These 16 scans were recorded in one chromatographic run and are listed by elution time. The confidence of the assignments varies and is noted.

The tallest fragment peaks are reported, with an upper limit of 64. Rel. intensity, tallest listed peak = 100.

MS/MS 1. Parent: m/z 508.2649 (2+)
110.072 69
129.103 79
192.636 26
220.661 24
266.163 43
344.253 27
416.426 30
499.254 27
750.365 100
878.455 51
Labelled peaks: 750.365 (y7), 878.455 (y8 +K), 266.163 (b2 +HK), 129.103 (y1-H2O), 499.254 (p-H2O 2+), 110.072 (immonium H)
Potential peptides:
1. HKANTETSK | 75%

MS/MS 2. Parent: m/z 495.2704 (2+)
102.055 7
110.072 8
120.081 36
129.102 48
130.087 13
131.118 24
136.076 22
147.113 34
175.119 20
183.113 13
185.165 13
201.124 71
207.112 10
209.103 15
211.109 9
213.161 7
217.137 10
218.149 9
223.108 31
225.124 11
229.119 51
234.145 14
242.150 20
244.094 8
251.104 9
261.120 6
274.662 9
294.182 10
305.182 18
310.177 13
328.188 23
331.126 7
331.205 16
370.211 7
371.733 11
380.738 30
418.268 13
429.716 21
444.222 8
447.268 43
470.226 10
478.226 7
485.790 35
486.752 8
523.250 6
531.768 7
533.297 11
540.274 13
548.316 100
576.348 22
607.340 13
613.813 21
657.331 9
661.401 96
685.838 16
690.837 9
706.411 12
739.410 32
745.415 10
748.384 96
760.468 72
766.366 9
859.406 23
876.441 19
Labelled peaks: 147.113 (y1 +K), 218.149 (y2 +A), 305.182 (y3 +S), 418.268 (y4 +I), 533.297 (y5 +D), 748.384 (y7 +SQ), 876.441 (y8 +Q), 242.150 (b2 +IQ), 129.102 (y1-H2O), 130.087 (y1-NH3), 201.124 (y2-NH3), 429.716 (y8-H2O 2+), 225.124 (b2-NH3), 486.752 (p-NH3 2+), 331.126 (internal SQD)
Potential peptides:
1. IQSQDISAK | 98%
Modified residues: none
Theoretical neutral mass: 988.5189 Da
Explained intensity: 28%
Source protein: Translation initiation factor IF-2 (infB, F0RCH9)
Species: Cellulophaga lytica

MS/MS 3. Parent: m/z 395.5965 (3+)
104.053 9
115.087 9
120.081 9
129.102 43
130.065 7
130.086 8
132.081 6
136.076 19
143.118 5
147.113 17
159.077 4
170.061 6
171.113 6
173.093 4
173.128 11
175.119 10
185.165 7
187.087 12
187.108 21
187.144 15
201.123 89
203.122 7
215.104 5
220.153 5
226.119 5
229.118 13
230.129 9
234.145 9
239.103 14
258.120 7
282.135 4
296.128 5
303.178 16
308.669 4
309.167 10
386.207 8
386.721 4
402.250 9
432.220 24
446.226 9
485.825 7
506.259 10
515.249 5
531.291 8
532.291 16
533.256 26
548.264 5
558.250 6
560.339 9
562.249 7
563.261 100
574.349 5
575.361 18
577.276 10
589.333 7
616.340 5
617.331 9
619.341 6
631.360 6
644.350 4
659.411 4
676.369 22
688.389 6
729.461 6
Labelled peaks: 147.113 (y1 +K), 173.128 (y3 2+ +VV), 729.461 (y7), 485.825 (y9 2+ +KI), 129.102 (y1-H2O), 130.086 (y1-NH3), 220.153 (b4-NH3 2+), 187.144 (a2)
Potential peptides:
1. TIKIAAKNVVK | 60%

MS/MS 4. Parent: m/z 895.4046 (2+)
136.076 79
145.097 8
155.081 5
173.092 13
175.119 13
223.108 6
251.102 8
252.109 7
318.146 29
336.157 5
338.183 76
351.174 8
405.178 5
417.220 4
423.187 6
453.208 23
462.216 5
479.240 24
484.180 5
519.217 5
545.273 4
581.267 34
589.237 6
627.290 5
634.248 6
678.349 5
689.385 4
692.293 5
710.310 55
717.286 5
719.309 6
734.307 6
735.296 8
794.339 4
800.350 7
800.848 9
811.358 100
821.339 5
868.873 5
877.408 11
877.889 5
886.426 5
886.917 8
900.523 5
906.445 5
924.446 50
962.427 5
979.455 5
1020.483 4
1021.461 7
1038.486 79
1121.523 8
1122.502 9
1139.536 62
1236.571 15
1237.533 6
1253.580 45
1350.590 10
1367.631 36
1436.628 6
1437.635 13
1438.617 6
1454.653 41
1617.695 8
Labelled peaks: none made
Potential peptides: none found

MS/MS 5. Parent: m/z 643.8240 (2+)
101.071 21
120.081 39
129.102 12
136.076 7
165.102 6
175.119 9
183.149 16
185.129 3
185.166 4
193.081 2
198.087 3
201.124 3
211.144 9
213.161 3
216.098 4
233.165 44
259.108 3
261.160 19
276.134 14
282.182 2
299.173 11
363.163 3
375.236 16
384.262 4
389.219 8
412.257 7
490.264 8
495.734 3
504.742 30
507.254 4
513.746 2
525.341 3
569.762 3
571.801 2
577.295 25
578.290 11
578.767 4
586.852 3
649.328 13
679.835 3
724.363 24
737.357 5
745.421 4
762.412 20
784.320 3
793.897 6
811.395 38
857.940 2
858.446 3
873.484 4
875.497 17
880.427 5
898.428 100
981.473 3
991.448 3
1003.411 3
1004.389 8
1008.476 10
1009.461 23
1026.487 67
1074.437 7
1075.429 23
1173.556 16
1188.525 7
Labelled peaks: 577.295 (y5), 898.428 (y8 +TYG), 1026.487 (y9 +Q), 513.746 (y9 2+), 1173.556 (y10 +F), 261.160 (b2 +LF), 389.219 (b3 +Q), 490.264 (b4 +T), 811.395 (b7 +YGT), 129.102 (y1-H2O), 201.124 (y2-NH3), 880.427 (y8-H2O), 1008.476 (y9-H2O), 1009.461 (y9-NH3), 504.742 (y9-H2O 2+), 578.767 (y10-NH3 2+), 233.165 (a2), 276.134 (internal FQ), 101.071 (immonium Q), 120.081 (immonium F), 136.076 (immonium Y)
Potential peptides:
1. LFQTYGTEEAK | 30%

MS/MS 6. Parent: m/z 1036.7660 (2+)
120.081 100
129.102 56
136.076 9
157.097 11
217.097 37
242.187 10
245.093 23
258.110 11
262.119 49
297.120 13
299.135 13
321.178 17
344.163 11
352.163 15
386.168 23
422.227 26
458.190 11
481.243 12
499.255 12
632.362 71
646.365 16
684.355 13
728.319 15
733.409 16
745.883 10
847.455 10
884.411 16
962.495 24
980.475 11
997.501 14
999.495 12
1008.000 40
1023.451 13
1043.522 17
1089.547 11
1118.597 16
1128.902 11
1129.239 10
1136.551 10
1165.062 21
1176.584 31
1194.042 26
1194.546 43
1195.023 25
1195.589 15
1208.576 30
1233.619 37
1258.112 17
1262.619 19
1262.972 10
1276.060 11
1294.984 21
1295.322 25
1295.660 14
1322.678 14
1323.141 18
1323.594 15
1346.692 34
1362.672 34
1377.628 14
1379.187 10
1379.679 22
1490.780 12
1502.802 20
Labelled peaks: none made
Potential peptides: unassigned

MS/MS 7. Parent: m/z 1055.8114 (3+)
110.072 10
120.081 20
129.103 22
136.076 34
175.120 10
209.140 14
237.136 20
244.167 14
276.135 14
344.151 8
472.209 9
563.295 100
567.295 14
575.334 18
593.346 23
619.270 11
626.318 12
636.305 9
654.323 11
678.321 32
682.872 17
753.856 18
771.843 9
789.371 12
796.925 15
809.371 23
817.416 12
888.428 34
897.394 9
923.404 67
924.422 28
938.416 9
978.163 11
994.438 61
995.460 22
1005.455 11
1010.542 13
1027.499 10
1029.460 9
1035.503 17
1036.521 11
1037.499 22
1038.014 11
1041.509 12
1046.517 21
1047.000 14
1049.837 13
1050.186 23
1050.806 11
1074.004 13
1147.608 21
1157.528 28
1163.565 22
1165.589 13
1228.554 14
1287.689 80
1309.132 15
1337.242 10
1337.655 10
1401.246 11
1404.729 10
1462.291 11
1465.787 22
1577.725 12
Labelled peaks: none made
Potential peptides: unassigned

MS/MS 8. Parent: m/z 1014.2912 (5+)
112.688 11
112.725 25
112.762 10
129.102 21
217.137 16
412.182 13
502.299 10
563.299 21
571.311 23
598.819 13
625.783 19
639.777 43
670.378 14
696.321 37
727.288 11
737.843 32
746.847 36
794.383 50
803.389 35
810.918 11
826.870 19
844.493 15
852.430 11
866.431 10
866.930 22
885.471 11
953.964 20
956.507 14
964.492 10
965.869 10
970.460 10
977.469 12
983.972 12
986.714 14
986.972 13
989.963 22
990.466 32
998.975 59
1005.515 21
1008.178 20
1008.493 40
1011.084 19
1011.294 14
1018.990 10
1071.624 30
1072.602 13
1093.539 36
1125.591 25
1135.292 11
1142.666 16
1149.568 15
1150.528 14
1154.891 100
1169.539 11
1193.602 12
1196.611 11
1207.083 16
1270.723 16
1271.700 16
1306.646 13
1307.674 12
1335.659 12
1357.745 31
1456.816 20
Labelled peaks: none made
Potential peptides: unidentified

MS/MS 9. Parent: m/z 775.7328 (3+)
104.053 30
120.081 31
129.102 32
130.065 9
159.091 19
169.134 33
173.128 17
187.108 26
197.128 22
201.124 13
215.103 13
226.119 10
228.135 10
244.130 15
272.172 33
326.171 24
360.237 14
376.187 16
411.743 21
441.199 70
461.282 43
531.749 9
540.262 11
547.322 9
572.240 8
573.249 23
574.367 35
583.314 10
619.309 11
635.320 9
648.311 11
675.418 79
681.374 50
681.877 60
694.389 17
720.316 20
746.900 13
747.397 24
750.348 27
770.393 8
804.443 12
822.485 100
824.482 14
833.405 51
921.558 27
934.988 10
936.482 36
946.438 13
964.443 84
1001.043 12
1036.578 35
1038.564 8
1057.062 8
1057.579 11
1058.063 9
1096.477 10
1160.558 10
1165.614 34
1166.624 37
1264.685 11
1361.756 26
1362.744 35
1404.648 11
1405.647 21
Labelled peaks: none made
Potential peptides: unknown

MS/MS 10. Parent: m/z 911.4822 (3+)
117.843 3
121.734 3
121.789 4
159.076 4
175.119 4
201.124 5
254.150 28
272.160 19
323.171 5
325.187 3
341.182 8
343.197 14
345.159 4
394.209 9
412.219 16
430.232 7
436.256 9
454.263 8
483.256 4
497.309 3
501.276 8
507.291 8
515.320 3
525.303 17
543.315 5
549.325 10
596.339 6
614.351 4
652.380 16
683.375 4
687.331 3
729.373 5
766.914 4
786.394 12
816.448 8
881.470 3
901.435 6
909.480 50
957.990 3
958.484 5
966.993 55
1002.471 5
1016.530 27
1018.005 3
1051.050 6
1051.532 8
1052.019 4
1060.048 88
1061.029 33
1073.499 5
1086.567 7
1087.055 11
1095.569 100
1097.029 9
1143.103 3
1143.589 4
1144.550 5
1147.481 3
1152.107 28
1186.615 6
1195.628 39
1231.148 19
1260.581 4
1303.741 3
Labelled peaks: none made
Potential peptides: no peptide assigned

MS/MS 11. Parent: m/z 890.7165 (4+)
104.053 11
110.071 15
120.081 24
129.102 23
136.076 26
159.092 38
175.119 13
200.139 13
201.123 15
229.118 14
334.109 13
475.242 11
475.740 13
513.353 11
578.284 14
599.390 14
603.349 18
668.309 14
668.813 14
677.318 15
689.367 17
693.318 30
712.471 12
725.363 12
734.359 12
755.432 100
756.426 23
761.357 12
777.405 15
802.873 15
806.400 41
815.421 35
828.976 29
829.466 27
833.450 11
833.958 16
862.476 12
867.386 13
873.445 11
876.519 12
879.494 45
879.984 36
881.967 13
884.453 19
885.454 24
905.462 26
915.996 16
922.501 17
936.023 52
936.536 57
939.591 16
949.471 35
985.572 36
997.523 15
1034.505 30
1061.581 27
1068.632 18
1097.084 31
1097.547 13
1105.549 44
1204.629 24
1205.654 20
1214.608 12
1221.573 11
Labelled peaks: 513.353 (y4), 755.432 (y13 2+), 828.976 (y14 2+ +F), 879.494 (y15 2+ +T), 936.023 (y16 2+ +I), 985.572 (y17 2+ +V), 334.109 (b3 +MSD), 761.357 (b7), 129.102 (y1-H2O), 200.139 (y3-NH3 2+), 104.053 (immonium M), 120.081 (immonium F), 159.092 (immonium W)
Potential peptides:
1. MSDISNIGTALEDGWVITFPQGTTTPWKPLRK | 90%
Modified residues: none
Theoretical neutral mass: 3558.8181 Da
Explained intensity: 29%
Source protein: Phospholipid/glycerol acyltransferase (Celly_0202, F0RGL2)
Species: Cellulophaga lytica

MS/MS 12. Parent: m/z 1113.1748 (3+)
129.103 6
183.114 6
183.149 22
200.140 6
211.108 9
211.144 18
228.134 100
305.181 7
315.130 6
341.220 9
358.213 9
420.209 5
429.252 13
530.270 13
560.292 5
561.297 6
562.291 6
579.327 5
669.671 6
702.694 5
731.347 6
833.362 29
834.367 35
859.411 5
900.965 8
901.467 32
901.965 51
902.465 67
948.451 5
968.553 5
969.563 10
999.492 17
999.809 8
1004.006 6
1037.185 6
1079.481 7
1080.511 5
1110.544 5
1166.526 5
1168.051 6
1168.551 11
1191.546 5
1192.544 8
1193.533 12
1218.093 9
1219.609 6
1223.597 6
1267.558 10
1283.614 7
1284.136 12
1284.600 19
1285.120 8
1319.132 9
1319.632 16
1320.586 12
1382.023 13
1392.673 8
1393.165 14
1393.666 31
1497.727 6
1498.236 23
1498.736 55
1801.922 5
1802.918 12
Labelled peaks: 530.270 (y6), 731.347 (y8 +SN), 859.411 (y9 +Q), 1079.481 (y11 +GY), 1166.526 (y12 +S), 1267.558 (y13 +T), 1319.132 (y25 2+), 315.130 (b3 +NAE), 1319.632 (y25 2+ iso1)
Potential peptides:
1. NAEIASDGSILFNAEEYFVTSGYQSNPGGGSR | 90%
Modified residues: none
Theoretical neutral mass: 3336.5171 Da
Explained intensity: 9%
Source protein: Uncharacterized protein (Celly_1607, F0RA87)
Species: Cellulophaga lytica

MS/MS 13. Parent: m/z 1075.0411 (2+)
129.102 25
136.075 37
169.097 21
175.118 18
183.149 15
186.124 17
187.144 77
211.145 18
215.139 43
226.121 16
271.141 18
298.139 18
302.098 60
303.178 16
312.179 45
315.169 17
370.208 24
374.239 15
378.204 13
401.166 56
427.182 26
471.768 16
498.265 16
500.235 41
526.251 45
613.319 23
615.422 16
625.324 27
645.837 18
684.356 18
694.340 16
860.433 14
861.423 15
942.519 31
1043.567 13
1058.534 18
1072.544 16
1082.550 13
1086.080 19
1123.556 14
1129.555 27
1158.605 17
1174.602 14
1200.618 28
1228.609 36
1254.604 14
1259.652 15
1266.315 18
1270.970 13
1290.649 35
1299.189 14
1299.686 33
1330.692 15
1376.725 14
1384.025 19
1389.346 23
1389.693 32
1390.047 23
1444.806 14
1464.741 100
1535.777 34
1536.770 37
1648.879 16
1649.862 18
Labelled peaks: none made
Potential peptides: none found

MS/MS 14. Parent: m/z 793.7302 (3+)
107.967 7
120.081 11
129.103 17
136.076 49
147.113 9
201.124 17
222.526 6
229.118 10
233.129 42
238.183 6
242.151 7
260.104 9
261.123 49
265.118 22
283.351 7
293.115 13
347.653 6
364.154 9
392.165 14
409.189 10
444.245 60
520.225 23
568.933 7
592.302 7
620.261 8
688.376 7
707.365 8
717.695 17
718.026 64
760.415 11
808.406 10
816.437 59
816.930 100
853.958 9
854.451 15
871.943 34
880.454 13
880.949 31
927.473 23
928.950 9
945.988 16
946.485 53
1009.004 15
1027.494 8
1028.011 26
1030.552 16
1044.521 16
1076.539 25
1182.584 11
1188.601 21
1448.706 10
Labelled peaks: 147.113 (y1 +K), 444.245 (y4 +PAE), 688.376 (y6 +MI), 816.437 (y14 2+), 880.454 (y15 2+ +Q), 945.988 (y16 2+ +M), 1027.494 (y17 2+ +Y), 717.695 (y18 3+ +P), 229.118 (b2 +LD), 129.103 (y1-H2O), 871.943 (y15-NH3 2+), 201.124 (a2), 392.165 (internal PYM), 520.225 (internal PYMQ), 136.076 (immonium Y)
Potential peptides:
1. LDPYMQPLYDALRDMIPAEK | 90%
Modified residues: none
Theoretical neutral mass: 2378.1650 Da
Explained intensity: 34%
Source protein: PhoH-like protein (Celly_3197, F0REJ9)
Species: Cellulophaga lytica

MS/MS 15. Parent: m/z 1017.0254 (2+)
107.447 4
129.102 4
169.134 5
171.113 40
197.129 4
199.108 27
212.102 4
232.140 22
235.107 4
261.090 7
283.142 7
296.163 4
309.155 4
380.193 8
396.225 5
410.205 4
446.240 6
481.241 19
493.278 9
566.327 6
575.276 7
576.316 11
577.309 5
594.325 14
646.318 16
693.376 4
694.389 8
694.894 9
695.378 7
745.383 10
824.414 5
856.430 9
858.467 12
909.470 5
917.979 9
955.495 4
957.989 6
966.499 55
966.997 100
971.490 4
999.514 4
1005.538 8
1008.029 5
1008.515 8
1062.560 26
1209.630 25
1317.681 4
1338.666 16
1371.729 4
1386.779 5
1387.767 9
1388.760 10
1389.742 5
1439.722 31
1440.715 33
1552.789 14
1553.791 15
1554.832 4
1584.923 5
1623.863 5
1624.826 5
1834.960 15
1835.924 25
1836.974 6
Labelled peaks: 232.140 (y2 +GR), 1387.767 (y13), 694.389 (y13 2+), 646.318 (b6), 971.490 (b9 +EPV), 1008.029 (p-H2O 2+), 1008.515 (p-NH3 2+), 694.894 (y13 2+ iso1), 1388.760 (y13 iso1)
Potential peptides:
1. MLGMNVEPVFGIKGRGDGR | 55%

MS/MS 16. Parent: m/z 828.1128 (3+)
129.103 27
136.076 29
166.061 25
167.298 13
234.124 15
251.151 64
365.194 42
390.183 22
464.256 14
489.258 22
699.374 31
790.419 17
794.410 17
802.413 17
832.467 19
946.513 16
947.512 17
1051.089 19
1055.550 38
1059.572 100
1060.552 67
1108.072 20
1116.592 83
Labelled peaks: 832.467 (y14 2+), 1059.572 (y18 2+), 1116.592 (y19 2+ +N), 790.419 (y20 3+ +H), 251.151 (b2 +IH), 365.194 (b3 +N), 1108.072 (y19-NH3 2+)
Potential peptides:
1. IHNPELDIEGLLLTMFDSRLR | 60%

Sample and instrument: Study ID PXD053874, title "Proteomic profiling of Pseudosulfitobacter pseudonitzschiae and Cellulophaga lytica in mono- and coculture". Organisms in this study: Cellulophaga lytica and Pseudosulfitobacter pseudonitzschiae. Recorded for this sample: material: cells from agar colonies; medium: RMAR agar (1.2% agar). The digest was prepared with trypsin. Spectra were recorded on Orbitrap Exploris 480 using HCD fragmentation.